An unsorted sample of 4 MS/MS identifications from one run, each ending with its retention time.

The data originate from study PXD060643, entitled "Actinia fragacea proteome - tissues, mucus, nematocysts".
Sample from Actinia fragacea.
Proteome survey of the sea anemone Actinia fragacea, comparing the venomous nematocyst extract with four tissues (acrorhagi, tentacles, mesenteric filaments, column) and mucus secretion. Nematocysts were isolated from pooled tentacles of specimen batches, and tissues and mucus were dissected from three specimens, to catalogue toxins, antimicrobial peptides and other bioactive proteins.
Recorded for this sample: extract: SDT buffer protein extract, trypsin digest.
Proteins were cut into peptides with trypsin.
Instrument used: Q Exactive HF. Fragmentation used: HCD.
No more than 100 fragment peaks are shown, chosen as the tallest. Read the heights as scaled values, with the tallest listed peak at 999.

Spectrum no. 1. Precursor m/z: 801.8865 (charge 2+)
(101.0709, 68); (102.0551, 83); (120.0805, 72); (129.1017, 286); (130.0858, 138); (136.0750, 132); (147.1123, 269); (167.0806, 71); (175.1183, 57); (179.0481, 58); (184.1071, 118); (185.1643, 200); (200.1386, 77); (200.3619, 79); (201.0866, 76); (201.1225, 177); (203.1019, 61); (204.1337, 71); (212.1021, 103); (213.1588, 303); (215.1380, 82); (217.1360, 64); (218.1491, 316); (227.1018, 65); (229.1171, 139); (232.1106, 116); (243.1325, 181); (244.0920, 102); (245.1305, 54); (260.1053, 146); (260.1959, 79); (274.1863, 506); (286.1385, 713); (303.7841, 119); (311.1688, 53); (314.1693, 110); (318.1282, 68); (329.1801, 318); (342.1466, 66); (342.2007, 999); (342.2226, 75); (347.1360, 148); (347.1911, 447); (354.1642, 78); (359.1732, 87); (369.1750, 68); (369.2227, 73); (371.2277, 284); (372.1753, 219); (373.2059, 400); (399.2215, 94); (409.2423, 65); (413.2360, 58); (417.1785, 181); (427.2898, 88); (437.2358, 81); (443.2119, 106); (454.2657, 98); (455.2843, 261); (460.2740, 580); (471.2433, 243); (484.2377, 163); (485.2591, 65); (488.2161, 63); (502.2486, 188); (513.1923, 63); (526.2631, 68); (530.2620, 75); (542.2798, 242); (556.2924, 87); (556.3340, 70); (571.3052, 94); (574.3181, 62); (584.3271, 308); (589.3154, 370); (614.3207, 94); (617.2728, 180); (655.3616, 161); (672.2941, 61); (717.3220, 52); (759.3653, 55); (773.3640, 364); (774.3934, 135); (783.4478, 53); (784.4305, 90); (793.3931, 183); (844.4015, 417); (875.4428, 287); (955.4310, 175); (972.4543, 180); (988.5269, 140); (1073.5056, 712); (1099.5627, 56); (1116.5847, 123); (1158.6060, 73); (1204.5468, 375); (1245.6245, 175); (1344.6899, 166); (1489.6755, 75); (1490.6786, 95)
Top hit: IGDLMTQAGVDEPEK, probability 0.99
What each peak is: y(1) = 147.11, y(3) = 373.21, y(4) = 502.25, y(5) = 617.27, y(7) = 773.36, y(8) = 844.40, y(9) = 972.45, y(10) = 1073.51, y(11) = 1204.55, y(14) = 1489.68, b(3) = 286.14, b(4) = 399.22, b(5) = 530.26, b(7) = 759.37, y(1)-H2O = 129.10, y(1)-NH3 = 130.09, y(4)-H2O = 484.24, y(9)-NH3 = 955.43, a(4) = 371.23, int(GDLM) = 417.18, Imm-Q = 101.07, Imm-E = 102.06, y(14) isotope = 1490.68
Elution time: 41.6 minutes

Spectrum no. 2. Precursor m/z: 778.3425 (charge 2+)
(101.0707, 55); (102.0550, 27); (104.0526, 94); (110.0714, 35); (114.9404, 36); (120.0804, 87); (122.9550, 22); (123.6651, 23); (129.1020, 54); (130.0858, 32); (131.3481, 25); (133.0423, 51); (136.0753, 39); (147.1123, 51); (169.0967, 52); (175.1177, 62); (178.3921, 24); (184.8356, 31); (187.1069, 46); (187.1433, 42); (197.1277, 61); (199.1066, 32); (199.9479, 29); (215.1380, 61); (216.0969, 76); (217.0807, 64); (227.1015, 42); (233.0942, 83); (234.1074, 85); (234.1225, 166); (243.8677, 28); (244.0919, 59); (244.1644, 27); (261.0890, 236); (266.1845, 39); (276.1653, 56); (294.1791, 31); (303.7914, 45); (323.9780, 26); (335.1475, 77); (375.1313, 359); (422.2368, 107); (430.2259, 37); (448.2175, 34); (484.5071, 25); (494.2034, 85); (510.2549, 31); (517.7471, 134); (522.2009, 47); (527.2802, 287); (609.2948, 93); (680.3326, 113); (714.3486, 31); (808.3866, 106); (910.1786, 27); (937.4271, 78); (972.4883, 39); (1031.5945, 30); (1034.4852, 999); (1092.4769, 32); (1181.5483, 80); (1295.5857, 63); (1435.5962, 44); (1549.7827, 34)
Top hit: MENFPEQAGFETR, probability 0.99
What each peak is: y(1) = 175.12, y(2) = 276.17, y(5) = 609.29, y(6) = 680.33, y(7) = 808.39, y(8) = 937.43, y(9) = 1034.49, y(9)++ = 517.75, y(10) = 1181.55, y(11) = 1295.59, b(2) = 261.09, b(3) = 375.13, b(4) = 522.20, a(2) = 233.09, a(4) = 494.20, int(PE-CO) = 199.11, int(EN-CO) = 216.10, int(PE) = 227.10, int(EN) = 244.09, Imm-Q = 101.07, Imm-E = 102.06, Imm-M = 104.05, Imm-F = 120.08
Elution time: 43.4 minutes

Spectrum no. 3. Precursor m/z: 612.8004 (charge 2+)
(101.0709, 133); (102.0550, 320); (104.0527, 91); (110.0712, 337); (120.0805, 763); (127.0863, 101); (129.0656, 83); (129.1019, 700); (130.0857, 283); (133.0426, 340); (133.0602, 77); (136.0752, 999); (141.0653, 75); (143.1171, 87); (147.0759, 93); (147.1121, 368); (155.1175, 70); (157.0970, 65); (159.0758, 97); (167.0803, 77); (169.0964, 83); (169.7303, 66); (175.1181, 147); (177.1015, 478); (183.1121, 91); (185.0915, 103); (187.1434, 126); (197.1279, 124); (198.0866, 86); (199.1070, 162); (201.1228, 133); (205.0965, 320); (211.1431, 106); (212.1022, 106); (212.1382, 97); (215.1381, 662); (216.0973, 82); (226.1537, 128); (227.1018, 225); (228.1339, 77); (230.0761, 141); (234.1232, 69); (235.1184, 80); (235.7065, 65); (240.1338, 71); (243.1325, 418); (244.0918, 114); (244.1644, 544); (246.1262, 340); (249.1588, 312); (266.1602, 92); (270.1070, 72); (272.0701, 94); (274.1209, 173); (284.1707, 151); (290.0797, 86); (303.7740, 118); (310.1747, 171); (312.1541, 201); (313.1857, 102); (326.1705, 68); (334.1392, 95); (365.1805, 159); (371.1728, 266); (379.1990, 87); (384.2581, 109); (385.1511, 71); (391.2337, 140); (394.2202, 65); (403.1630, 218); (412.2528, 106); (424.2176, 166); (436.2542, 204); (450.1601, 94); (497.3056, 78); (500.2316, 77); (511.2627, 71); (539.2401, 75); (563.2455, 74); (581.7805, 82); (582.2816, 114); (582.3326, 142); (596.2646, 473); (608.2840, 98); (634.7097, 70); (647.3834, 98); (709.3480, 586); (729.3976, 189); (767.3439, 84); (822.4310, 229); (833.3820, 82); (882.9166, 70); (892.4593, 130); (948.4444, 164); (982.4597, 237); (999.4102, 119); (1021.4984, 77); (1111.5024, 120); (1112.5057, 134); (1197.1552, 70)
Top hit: IEC[+57.0215]ILGN[+0.9840]NYK, probability 0.95
What each peak is: y(1) = 147.11, y(2) = 310.17, y(3) = 424.22, y(4) = 539.24, y(5) = 596.26, y(6) = 709.35, y(7) = 822.43, y(8) = 982.46, y(9) = 1111.50, b(2) = 243.13, b(3) = 403.16, y(1)-H2O = 129.10, y(1)-NH3 = 130.09, b(3)-H2O = 385.15, a(2) = 215.14, int(GN[+0.9840]NY) = 450.16, Imm-E = 102.06, Imm-C(cam) = 133.04, Imm-Y = 136.08, y(9) isotope = 1112.51
Elution time: 37.4 minutes

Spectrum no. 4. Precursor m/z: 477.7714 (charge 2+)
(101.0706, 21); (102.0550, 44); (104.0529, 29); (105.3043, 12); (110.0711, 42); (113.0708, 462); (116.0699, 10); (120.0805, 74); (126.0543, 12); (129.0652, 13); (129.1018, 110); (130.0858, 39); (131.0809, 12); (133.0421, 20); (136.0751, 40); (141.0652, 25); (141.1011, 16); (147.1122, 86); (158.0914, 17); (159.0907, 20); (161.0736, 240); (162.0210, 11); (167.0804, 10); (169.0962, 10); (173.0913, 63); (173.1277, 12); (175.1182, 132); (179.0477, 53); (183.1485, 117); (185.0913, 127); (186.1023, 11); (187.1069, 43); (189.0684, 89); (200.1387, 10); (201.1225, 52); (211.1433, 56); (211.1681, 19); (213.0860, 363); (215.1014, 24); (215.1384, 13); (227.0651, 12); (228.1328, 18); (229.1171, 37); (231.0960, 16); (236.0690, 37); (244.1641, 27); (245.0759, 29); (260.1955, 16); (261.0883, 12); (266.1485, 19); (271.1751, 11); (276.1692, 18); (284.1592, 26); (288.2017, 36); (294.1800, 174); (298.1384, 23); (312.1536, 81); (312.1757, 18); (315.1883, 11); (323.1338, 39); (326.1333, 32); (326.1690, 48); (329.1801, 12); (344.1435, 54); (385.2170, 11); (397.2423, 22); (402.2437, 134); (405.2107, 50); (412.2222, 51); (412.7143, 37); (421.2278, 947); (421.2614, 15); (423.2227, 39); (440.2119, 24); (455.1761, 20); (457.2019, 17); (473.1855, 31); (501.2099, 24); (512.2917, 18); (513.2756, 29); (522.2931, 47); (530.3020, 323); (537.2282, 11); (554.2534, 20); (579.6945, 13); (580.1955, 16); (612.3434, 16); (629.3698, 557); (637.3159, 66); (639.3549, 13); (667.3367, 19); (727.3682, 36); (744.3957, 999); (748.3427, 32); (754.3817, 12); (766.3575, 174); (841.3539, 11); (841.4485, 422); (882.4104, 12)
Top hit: LPDVQNIR, probability 0.99
What each peak is: y(1) = 175.12, y(2) = 288.20, y(3) = 402.24, y(4) = 530.30, y(5) = 629.37, y(5)++ = 315.19, y(6) = 744.40, y(7) = 841.45, y(7)++ = 421.23, b(2) = 211.14, b(3) = 326.17, b(6) = 667.34, y(1)-NH3 = 158.09, y(2)-NH3 = 271.18, y(3)-NH3 = 385.22, y(4)-H2O = 512.29, y(4)-NH3 = 513.28, y(5)-NH3 = 612.34, y(6)-NH3 = 727.37, y(7)-H2O++ = 412.22, y(7)-NH3++ = 412.71, a(2) = 183.15, int(PD-CO) = 185.09, int(DV-CO) = 187.11, int(VQ-CO) = 200.14, int(PD) = 213.09, int(DV) = 215.10, int(VQ) = 228.13, int(PDV) = 312.15, int(PDVQ) = 440.21, int(DVQN) = 457.20, int(PDVQN) = 554.25, Imm-Q = 101.07
Elution time: 31.7 minutes